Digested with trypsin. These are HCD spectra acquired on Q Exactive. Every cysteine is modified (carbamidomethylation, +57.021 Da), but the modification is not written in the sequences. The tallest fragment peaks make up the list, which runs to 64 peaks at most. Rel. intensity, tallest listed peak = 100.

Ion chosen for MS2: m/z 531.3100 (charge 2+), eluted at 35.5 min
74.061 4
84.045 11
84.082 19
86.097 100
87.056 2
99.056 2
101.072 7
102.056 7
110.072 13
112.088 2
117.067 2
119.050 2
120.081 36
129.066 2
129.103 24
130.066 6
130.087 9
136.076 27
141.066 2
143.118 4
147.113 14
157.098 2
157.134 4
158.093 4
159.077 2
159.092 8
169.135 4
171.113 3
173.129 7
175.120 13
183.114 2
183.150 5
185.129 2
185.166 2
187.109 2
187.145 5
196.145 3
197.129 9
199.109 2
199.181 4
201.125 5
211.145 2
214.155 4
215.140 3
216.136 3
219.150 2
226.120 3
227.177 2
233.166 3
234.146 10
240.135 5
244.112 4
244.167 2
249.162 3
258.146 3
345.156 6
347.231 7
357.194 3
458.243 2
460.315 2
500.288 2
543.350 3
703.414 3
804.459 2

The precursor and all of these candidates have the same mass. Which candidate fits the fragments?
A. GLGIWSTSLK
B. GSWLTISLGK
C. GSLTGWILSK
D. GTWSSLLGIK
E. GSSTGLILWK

C, that is, GSLTGWILSK. Tally of matched b and y ions: 3 for A, 1 for B, 7 for C, 3 for D and 1 for E.

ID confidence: 99%
Fragment annotation: imm(T) (74.061) | imm(K-NH3) (84.082) | imm(L/I) (86.097) | a2 (117.067) | y1-H2O (129.103) | y1-NH3 (130.087) | y1 (147.113) | imm(W) (159.092) | y2-H2O (216.136) | y2 (234.146) | b3-H2O (240.135) | b3 (258.146) | TGW internal (345.156) | y3 (347.231) | GWI internal (357.194) | LTGW internal (458.243) | y4 (460.315) | WILS internal (500.288) | y6 (703.414) | y7 (804.459)